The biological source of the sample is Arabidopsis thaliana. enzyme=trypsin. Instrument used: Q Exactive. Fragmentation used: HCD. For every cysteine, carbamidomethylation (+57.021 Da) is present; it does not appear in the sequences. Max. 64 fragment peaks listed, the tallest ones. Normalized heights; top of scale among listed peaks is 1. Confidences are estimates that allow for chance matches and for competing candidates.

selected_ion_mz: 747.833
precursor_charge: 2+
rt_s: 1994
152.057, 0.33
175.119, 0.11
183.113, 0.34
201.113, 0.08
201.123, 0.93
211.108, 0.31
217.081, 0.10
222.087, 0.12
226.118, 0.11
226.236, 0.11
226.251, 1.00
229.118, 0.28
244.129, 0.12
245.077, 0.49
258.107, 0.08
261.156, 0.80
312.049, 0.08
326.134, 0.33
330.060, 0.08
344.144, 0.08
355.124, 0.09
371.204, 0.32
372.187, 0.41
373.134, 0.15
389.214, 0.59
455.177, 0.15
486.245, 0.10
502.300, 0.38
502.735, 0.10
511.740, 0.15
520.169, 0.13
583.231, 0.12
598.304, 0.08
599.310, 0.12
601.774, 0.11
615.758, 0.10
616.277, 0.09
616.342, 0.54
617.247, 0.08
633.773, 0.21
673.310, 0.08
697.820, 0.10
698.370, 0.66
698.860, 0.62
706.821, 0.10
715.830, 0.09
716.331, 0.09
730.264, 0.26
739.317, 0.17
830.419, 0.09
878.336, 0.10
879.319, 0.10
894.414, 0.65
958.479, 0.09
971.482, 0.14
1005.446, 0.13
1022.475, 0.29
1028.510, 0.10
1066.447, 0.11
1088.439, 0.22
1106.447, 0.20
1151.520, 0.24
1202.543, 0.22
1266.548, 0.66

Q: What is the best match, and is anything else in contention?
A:
- EVDEQM[Oxidation]MNIQNK (prob. 85%)
- EVDEQMM[Oxidation]NIQNK (prob. 15%)
The site of the modification is ambiguous.

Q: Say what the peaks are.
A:
  201.123 a2+
  261.156 y2+
  1266.548 y10+
  894.414 y7+
  389.214 y3+
  616.342 y5+
  245.077 internal DE
  372.187 y3-NH3+
  502.300 y4+
  326.134 b3-H2O+
  371.204 y3-H2O+
  211.108 b2-H2O+
  1022.475 y8+
  229.118 b2+
  730.264 b6-H2O+
  1151.520 y9+
  1088.439 b9-H2O+
  1202.543 y10-CH4SO+
  633.773 y10++
  1106.447 b9+
  739.317 prec-NH3++
  511.740 y8++
  455.177 b4-H2O+
  373.134 internal DEQ
  520.169 internal DEQM[Oxidation]
  1005.446 y8-NH3+
  583.231 b5-H2O+
  599.310 y5-NH3+
  244.129 y2-NH3+
  601.774 y10-CH4SO++
  879.319 b7+
  217.081 internal DE-CO
  716.331 prec-CH4SO++ isotope
  830.419 y7-CH4SO+
  355.124 internal DEQ-H2O
  715.830 prec-CH4SO++
  958.479 y8-CH4SO+
  344.144 b3+
  258.107 internal EQ

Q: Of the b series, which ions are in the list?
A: b2, b3, b7 and b9.

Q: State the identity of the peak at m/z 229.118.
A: The ion observed at m/z 229.118 is b2+. It represents the first 2 residues (EV), charge 1+.

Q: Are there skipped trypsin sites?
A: No site was missed.